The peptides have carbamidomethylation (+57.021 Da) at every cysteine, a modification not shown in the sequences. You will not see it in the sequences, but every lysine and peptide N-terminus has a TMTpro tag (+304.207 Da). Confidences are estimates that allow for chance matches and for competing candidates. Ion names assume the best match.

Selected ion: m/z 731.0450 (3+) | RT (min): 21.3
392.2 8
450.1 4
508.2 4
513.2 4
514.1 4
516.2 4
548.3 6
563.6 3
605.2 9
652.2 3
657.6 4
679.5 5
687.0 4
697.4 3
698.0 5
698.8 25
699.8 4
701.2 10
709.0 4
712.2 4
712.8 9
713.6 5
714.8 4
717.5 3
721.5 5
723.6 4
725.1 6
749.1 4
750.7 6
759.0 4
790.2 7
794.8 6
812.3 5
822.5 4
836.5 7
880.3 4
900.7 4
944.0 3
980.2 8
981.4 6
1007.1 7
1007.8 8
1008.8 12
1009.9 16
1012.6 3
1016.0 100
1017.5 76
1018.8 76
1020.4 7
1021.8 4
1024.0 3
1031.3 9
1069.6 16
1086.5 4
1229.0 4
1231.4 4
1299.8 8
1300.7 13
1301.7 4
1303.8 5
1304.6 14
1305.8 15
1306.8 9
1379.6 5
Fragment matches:
y8	1069.6
b13 2+	701.2
y3	605.2
b1	392.2
y16 2+	836.5
y2	548.3
y12 2+	679.5
b16 2+	822.5
Putative peptide: SQGSGLSSGGAGEGQGPK with a sodium ion in place of a proton (+21.982 Da) (unlocalised), 40%

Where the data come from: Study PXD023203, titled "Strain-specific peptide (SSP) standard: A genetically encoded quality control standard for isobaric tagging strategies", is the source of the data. Source organism: Mus musculus. The peptides come from proteins digested with trypsin. Which instrument and fragmentation? Orbitrap Eclipse and CID. Fragment tolerance: 0.5 m/z.